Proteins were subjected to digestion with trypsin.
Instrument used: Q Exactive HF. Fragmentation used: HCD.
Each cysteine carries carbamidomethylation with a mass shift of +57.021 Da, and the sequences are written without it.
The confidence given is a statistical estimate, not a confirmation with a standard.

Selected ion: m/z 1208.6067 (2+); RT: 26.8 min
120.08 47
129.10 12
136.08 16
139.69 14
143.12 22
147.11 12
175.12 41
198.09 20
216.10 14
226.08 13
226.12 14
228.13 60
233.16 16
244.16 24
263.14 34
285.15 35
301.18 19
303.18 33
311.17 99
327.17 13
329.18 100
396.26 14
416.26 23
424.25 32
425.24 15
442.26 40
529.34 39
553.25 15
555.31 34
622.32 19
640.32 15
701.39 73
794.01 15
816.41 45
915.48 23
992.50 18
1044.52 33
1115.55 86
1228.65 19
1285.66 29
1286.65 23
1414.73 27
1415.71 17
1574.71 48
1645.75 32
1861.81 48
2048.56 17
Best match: LNTIISEACEGLAEVDGDLIQR 0.99
Chemical formula: C101H170N28O38S; Calculated monoisotopic mass: 2415.1952 Da; Mass error: +1.5 ppm; Bonds covered: 18 of 21; Precursor neutral mass: 2415.199 Da; Order taken from the database: L1-N2, S6-E7, G17-D18
Labelled peaks: {"b3": 329.18, "b3-H2O": 311.17, "y10": 1115.55, "y6": 701.39, "b2": 228.13, "y14": 1574.71, "y17": 1861.81, "y7": 816.41, "y1": 175.12, "b4": 442.26, "y4": 529.34, "y2": 303.18, "y9": 1044.52, "b4-H2O": 424.25, "y15": 1645.75, "y12": 1285.66, "y13": 1414.73, "y3": 416.26, "y8": 915.48, "internal-NT-H2O": 198.09, "y11": 1228.65, "a3": 301.18, "b4-NH3": 425.24, "internal-NT": 216.10}